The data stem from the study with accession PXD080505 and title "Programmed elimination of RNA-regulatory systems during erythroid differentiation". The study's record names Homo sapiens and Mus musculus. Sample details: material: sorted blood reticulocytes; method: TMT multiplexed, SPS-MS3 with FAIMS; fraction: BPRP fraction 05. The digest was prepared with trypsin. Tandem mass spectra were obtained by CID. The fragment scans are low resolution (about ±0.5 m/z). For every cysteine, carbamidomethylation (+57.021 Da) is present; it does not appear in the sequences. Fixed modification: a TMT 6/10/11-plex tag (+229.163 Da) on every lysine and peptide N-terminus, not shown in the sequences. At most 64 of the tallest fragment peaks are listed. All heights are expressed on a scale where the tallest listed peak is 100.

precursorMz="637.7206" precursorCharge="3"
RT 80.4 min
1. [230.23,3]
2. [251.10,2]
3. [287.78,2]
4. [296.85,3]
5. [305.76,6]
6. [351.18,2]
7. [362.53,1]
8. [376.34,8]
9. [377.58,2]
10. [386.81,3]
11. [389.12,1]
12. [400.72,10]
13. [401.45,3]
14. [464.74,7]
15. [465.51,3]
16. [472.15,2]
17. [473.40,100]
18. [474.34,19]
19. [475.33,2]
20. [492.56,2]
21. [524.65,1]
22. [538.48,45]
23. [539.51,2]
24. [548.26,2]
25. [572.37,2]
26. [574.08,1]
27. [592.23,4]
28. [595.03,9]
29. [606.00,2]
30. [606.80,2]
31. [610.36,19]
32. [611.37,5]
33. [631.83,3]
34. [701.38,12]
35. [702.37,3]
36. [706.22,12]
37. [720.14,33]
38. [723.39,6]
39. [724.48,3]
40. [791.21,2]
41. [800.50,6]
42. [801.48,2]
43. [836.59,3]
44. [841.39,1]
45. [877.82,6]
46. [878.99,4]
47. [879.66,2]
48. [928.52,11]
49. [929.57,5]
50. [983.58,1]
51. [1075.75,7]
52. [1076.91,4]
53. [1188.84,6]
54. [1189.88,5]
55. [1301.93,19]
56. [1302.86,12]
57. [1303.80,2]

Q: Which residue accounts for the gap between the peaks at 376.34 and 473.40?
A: gap=97.06; residue=proline (P); residue mass=97.05

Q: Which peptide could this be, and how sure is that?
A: TLQEVQFLLHPK
Confidence: 99%

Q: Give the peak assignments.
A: 305.76: y3^2, 376.34: y1, 400.72: b5^2, 464.74: b6^2, 473.40: y2, 474.34: y2 M+1, 538.48: b7^2, 572.37: b3, 595.03: b8^2, 606.00: y8^2, 610.36: y3, 611.37: y3 M+1, 631.83: precursor-H2O^3, 701.38: b4, 702.37: b4 M+1, 720.14: b10^2, 723.39: y4, 724.48: y4 M+1, 800.50: b5, 801.48: b5 M+1, 836.59: y5, 928.52: b6, 929.57: b6 M+1, 983.58: y6, 1075.75: b7, 1076.91: b7 M+1, 1188.84: b8, 1189.88: b8 M+1, 1301.93: b9, 1302.86: b9 M+1